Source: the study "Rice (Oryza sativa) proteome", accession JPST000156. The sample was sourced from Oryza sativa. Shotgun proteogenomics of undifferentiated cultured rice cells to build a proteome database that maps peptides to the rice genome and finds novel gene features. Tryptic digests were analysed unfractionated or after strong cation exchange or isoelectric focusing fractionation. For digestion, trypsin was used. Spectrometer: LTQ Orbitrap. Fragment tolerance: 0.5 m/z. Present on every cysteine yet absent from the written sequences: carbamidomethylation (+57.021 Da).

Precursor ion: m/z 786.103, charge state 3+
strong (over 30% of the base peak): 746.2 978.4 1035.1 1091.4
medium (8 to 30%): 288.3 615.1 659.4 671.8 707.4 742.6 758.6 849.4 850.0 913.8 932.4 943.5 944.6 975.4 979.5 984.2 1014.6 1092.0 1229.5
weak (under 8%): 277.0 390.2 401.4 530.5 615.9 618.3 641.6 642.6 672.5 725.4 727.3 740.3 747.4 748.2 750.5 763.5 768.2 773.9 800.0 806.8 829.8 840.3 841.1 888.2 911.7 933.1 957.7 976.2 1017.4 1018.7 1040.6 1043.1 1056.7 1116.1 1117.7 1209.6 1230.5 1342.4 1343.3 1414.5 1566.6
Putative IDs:
* YLIPMNEGVVLLANAVEELLR (99%)
Molecular formula: C107H178N26O31S
Explained intensity: 57%
Organism: Oryza sativa
Observed mass: 2355.287 Da
Stretches of unproven order: Y1-L2, P4-M5, N6-L12, N14-A15
Fragment matches: 288.3 y2 | 390.2 b3 | 401.4 y3 | 530.5 y4 | 618.3 b5 | 659.4 y5 | 671.8 b12^2+ | 707.4 b13^2+ | 758.6 y6 | 800.0 b15^2+ | 849.4 b16^2+ | 913.8 b17^2+ | 943.5 y8 | 944.6 y8 13C | 975.4 y18-H2O^2+ | 978.4 b18^2+ | 984.2 y18^2+ | 1014.6 y9 | 1035.1 b19^2+ | 1040.6 y19^2+ | 1091.4 b20^2+